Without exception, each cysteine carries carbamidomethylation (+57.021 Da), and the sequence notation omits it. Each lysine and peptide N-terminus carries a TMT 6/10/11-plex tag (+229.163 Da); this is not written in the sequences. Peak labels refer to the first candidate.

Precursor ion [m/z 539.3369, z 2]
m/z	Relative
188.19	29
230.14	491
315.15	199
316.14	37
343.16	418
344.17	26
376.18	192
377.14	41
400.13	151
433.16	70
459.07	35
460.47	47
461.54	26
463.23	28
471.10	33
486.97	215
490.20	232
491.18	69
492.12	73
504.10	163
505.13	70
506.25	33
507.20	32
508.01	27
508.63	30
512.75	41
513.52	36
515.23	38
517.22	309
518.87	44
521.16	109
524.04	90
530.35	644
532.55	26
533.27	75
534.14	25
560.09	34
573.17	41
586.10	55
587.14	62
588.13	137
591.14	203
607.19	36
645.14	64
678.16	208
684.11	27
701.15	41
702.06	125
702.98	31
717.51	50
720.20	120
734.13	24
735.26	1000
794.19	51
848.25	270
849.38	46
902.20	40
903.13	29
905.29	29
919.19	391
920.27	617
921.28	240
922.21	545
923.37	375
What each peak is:
376.18	y1 +K
433.16	y2 +G
490.20	y3 +G
591.14	y4 +T
678.16	y5 +S
735.26	y6 +G
343.16	b1 +L
400.13	b2 +G
486.97	b3 +S
588.13	b4 +T
645.14	b5 +G
702.06	b6 +G
573.17	y4-H2O
684.11	b6-H2O
315.15	a1
459.07	a3
530.35	prec-H2O²⁺
377.14	y1 13C
491.18	y3 13C
702.98	b6 13C
Peptide call: LGSTGGK
Estimated confidence: very strong
Modified residues: only the fixed ones
Elemental formula: C41[13C]8H86N10[15N]2O14
Calculated monoisotopic mass: 1076.6596 Da
Mass error: -0.3 ppm
Matched intensity: 45%
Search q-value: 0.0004
Order taken from the database: none

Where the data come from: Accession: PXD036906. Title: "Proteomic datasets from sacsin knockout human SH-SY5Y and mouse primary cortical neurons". Species: Mus musculus. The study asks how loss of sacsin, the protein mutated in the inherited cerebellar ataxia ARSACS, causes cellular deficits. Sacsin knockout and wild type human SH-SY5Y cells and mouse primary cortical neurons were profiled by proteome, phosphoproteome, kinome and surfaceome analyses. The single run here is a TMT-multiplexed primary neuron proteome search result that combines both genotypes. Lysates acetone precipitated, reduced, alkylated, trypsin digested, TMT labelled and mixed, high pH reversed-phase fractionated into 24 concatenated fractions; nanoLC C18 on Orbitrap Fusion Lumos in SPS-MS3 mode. Proteolysis: trypsin. The fragmentation method was CID. Fragments were measured at unit resolution, so match them within 0.5 m/z.